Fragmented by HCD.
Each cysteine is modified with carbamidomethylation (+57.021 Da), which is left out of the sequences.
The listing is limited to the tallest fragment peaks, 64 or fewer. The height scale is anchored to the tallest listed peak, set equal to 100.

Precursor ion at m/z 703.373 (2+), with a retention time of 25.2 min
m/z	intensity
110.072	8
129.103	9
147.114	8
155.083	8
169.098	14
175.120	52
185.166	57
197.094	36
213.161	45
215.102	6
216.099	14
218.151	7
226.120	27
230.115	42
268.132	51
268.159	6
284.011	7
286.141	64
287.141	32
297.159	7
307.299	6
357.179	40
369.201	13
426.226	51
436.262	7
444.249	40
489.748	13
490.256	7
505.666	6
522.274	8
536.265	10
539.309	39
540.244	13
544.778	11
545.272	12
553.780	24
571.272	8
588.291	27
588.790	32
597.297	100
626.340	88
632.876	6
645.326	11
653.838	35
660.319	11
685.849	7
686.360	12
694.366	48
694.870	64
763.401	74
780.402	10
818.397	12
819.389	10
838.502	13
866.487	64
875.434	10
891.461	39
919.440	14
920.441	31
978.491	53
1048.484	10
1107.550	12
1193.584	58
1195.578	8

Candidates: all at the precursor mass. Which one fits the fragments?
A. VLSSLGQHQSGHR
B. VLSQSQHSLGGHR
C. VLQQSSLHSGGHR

Result: B, VLSQSQHSLGGHR. Matched b and y ions: 7 for A, 15 for B and 8 for C.

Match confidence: secure
Labelled peaks:
immonium H	110.072
y1	175.120
a2	185.166
b2	213.161
SQ internal	216.099
y3	369.201
y4	426.226
y9(2+)	489.748
y5	539.309
y10-18(2+)	544.778
y10-17(2+)	545.272
y10(2+)	553.780
y11-18(2+)	588.291
y11-18(2+) iso1	588.790
y11(2+)	597.297
y6	626.340
y12-17(2+)	645.326
y12(2+)	653.838
precursor-18(2+)	694.366
precursor-18(2+) iso1	694.870
y7	763.401
b7	780.402
y8	891.461
y9	978.491
y11	1193.584